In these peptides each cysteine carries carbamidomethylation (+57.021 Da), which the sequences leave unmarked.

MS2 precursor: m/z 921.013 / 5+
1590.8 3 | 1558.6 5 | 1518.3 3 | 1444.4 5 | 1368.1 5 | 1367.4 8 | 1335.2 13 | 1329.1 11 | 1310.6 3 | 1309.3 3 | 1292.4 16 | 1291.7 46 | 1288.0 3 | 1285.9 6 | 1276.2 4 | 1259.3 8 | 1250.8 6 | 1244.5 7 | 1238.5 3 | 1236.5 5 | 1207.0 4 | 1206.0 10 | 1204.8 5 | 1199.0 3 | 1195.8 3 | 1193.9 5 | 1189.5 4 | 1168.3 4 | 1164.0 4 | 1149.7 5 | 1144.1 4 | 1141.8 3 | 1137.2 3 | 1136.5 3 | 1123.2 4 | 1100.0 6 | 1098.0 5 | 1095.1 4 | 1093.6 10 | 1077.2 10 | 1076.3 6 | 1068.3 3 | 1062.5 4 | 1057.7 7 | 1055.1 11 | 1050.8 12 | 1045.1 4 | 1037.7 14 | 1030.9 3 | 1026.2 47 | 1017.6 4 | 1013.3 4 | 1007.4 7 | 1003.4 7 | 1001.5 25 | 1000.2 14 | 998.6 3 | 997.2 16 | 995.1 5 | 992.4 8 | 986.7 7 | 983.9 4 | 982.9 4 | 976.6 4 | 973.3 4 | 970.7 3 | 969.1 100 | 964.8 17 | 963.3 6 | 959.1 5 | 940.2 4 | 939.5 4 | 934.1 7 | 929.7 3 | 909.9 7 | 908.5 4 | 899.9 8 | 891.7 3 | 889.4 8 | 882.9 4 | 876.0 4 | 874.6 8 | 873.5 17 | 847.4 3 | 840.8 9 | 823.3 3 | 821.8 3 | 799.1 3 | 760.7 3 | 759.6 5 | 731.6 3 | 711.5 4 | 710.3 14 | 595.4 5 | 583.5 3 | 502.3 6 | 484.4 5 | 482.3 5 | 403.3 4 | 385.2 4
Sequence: VSDTVVEPYNTTLSVHQLVENSDESM[Oxidation]CIDNEALYDICFR + a sodium ion in place of a proton (+21.982 Da) (site open) (prob. 0.90)
Organism: Trypanosoma brucei
Peaks accounted for: y32^3 at 1291.7 | y6 at 873.5 | y5 at 710.3 | y16^2 at 1037.7 | y34^3 at 1367.4 | y6 M+1 at 874.6 | y8 at 1057.7 | y7 at 986.7 | b5 at 502.3 | b5-H2O at 484.4 | y4 at 595.4 | y3 at 482.3 | y5 M+1 at 711.5 | b4 at 403.3 | y19^2 at 1195.8

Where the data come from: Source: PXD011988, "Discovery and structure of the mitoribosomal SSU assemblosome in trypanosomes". Sample species: Trypanosoma brucei brucei TREU927. The sample: strain: TREU927; material: affinity-purified mitoribosomal small subunit assembly intermediate. Protease used: trypsin. Tandem mass spectra were obtained on LTQ Orbitrap Elite. Fragment tolerance: 0.5 m/z.